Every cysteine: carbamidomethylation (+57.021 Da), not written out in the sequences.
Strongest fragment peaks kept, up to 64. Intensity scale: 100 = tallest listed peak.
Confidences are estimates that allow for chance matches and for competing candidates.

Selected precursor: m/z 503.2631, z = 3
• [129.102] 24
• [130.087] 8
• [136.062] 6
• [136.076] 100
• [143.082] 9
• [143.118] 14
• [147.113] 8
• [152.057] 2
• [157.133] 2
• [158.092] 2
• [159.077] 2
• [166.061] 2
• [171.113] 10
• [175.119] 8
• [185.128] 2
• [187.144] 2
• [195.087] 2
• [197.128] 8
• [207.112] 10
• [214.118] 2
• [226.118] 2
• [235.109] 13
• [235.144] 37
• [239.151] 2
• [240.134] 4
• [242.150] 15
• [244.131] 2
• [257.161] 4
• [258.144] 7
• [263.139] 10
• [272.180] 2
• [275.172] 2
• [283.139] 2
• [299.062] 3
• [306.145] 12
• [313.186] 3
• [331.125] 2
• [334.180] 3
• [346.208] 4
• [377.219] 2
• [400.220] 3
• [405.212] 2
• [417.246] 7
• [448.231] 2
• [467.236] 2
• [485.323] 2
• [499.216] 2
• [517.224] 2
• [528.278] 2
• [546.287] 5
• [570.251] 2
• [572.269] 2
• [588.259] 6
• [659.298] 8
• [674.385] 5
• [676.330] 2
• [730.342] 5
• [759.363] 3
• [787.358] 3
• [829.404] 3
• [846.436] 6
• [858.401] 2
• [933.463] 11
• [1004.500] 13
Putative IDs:
1) VYAAVASGDKEAAQK (0.99)
Molecular formula: C65H106N18O23 | Mass error: -0.2 ppm | Matched intensity: 79% | Cleavages seen: 12 of 14 | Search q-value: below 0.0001 | From protein: Small ribosomal subunit protein bS20 (rpsT, B4F2T3) | Protein's organism: Proteus mirabilis | Observed mass: 1506.767 Da | Order not shown by the fragments: V1-Y2, G8-D9
Identified fragments: y1-H2O+ = 129.102, y1-NH3+ = 130.087, imm(Y) = 136.076, int AA = 143.082, int AV-CO = 143.118, y1+ = 147.113, int AS = 159.077, int AV = 171.113, int YA-CO = 207.112, int YA = 235.109, a2+ = 235.144, int AAV = 242.150, int DK = 244.131, y2-H2O+ = 257.161, y2-NH3+ = 258.144, b2+ = 263.139, y2+ = 275.172, int YAA = 306.145, int AAVA = 313.186, int ASGD = 331.125, b3+ = 334.180, y3+ = 346.208, a4+ = 377.219, y4-NH3+ = 400.220, b4+ = 405.212, y4+ = 417.246, y9++ = 467.236, y5-H2O+ = 528.278, y5+ = 546.287, y6+ = 674.385, y8-NH3+ = 829.404, y8+ = 846.436, y9+ = 933.463, y10+ = 1004.500

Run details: Species in the dataset: Candida albicans and Proteus mirabilis HI4320. The sample: strain: HI4320; medium: KBM cell culture medium; treatment: none (unconditioned medium); time: 5 h. Proteins were cut into peptides with trypsin. MS/MS acquired on Q Exactive HF.